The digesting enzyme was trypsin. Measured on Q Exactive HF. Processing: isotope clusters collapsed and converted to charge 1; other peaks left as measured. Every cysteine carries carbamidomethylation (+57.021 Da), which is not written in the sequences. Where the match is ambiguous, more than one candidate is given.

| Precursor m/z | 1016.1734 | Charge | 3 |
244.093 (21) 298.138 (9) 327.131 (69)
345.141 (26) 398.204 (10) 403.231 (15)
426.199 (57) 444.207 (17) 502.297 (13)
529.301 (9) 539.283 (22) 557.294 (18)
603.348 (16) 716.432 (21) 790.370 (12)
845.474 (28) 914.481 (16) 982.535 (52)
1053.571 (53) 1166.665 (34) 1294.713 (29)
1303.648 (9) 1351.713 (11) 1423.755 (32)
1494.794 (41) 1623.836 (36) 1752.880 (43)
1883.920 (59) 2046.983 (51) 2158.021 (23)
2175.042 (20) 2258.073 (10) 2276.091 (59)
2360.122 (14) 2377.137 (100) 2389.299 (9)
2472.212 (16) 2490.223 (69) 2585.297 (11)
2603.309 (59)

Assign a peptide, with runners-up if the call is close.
{"DGATVLLTTQYMEEAEQLAHELTVIDR": "near certain"}

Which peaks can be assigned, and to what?
244.093 -> b3, 327.131 -> b4-H2O, 345.141 -> b4, 403.231 -> y3, 426.199 -> b5-H2O, 444.207 -> b5, 502.297 -> y4, 529.301 -> a6, 539.283 -> b6-H2O, 557.294 -> b6, 603.348 -> y5, 716.432 -> y6, 845.474 -> y7, 982.535 -> y8, 1053.571 -> y9, 1166.665 -> y10, 1294.713 -> y11, 1423.755 -> y12, 1494.794 -> y13, 1623.836 -> y14, 1752.880 -> y15, 1883.920 -> y16, 2046.983 -> y17, 2158.021 -> y18-NH3, 2175.042 -> y18, 2258.073 -> y19-H2O, 2276.091 -> y19, 2360.122 -> y20-NH3, 2377.137 -> y20, 2472.212 -> y21-H2O, 2490.223 -> y21, 2585.297 -> y22-H2O, 2603.309 -> y22

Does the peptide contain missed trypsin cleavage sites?
It has none.

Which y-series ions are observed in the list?
y3, y4, y5, y6, y7, y8, y9, y10, y11, y12, y13, y14, y15, y16, y17, y18, y19, y20, y21 and y22.

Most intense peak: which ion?
m/z: 2377.137 | Ion: y20 | Description: the last 20 residues (TTQYMEEAEQLAHELTVIDR), charge 1+

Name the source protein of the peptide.
Daunorubicin/doxorubicin resistance ATP-binding protein DrrA (drrA16, A0ABY3Z9W8), residues 193 to 219.